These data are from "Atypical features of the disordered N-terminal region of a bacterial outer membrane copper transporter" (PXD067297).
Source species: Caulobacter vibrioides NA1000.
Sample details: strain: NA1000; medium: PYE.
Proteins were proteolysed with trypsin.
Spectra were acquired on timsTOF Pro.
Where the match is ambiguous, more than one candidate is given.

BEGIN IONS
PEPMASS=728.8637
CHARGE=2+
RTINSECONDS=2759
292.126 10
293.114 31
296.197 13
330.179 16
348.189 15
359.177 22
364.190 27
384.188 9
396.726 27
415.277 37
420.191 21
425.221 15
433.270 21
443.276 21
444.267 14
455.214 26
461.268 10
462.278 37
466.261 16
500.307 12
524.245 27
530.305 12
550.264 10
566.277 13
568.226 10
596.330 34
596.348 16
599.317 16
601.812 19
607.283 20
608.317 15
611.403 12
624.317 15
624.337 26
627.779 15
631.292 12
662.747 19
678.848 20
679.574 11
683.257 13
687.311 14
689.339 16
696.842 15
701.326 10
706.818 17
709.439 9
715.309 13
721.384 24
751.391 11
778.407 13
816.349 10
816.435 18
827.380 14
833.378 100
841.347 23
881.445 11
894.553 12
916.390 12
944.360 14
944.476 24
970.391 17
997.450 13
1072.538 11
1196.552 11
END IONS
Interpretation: FISLYPGNPSAQY (confidence 99%)
Formula: C69H97N15O20 | Error: +6.5 ppm | Explained intensity: 25% | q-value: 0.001 | Source protein: Outer membrane protein assembly factor BamD (bamD, Q9A6U9) | Species: Caulobacter vibrioides | Neutral mass: 1455.713 Da | Termini: one end was not made by the enzyme
Assigned peaks:
y2-H2O: 292.126
y2-NH3: 293.114
b3-H2O: 330.179
b3: 348.189
b4: 461.268
int. PGNPSA: 524.245
b5: 624.337
b6: 721.384
b7: 778.407
y8-NH3: 816.349
y8: 833.378
y11: 1196.552